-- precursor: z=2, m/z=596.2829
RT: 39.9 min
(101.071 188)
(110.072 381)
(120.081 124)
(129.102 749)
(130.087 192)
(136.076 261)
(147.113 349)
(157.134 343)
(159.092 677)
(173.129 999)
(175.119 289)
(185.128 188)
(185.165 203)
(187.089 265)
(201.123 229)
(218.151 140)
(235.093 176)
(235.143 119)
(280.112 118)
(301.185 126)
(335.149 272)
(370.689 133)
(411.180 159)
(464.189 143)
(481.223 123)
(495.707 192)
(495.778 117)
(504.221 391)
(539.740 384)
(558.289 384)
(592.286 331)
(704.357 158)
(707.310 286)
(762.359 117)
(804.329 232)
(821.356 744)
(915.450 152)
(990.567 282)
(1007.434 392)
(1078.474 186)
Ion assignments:
157.13	a2
159.09	immonium W
175.12	y1
185.13	b2
335.15	y2
411.18	y6^2
464.19	y3
495.71	y7-17^2
504.22	y7^2
539.74	y8^2
592.29	y4
707.31	y5
804.33	y6-17
821.36	y6
1007.43	y7
1078.47	y8
Best hit: IAWNDKEC(cam)R 99%
PTMs: carbamidomethylation on C8 | Chemical formula: C50H78N16O16S | Monoisotopic mass: 1190.5502 Da | Mass error: +0.8 ppm | Share of listed intensity explained: 46% | Cleavages seen: 8 of 8 | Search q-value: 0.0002 | Source protein: Propionyl-CoA carboxylase alpha chain, mitochondrial (DPMN_138067, A0A9D4JEA1) | Residues: 202-210 | Measured neutral mass: 1190.551 Da

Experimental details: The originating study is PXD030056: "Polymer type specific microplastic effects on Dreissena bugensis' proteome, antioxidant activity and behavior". Taxon: Dreissena rostriformis bugensis. Sample conditions: material: digestive gland. Protein cleavage by trypsin. Acquisition was done on Q Exactive HF-X.